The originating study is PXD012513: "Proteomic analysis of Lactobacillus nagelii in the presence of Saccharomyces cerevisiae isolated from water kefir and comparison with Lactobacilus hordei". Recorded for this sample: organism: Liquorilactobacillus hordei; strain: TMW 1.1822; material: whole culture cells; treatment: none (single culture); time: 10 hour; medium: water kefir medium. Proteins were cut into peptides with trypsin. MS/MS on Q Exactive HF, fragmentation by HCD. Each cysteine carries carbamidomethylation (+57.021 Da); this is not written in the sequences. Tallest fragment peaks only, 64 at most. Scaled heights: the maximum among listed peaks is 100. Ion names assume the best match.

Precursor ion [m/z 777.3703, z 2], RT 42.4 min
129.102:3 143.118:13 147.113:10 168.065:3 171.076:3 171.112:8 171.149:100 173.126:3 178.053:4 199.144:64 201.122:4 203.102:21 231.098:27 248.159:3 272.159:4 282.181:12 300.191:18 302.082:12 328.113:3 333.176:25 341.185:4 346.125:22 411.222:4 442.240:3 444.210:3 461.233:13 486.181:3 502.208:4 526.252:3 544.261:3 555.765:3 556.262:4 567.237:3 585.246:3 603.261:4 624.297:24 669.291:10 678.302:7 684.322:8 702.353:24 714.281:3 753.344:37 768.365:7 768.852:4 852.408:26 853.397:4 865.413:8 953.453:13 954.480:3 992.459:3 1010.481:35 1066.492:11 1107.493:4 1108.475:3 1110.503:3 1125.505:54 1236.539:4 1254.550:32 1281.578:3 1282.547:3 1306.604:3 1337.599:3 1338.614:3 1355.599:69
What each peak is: 147.113 y1 +K, 333.176 y3 +GE, 461.233 y4 +Q, 624.297 y5 +Y, 753.344 y6 +E, 852.408 y7 +V, 953.453 y8 +T, 1010.481 y9 +G, 1125.505 y10 +D, 1254.550 y11 +E, 1355.599 y12 +T, 678.302 y12 2+, 199.144 b2 +VV, 300.191 b3 +T, 544.261 b5 +ED, 129.102 y1-H2O, 444.210 y4-NH3, 992.459 y9-H2O, 1107.493 y10-H2O, 1108.475 y10-NH3, 1236.539 y11-H2O, 1337.599 y12-H2O, 669.291 y12-H2O 2+, 282.181 b3-H2O, 411.222 b4-H2O, 526.252 b5-H2O, 684.322 b7-H2O, 171.149 a2, 768.365 parent-H2O 2+, 768.852 parent-NH3 2+, 173.126 int. VT-CO, 201.122 int. VT, 203.102 int. TE-CO, 231.098 int. TE, 328.113 int. TED-H2O, 346.125 int. TED
Best hit: VVTEDGTVEYQGEK
Estimated probability: 0.99
Formula: C66H104N16O27
Theoretical neutral mass: 1552.7257 Da
Mass error: +0.2 ppm
Share of listed intensity explained: 82%
Backbone bonds with an ion: 11 of 13
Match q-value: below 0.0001
Protein match: Lysine--tRNA ligase (lysS, A0A3Q8CDI8)
Protein's organism: Liquorilactobacillus hordei
Neutral mass: 1552.726 Da
Order not shown by the fragments: G12-E13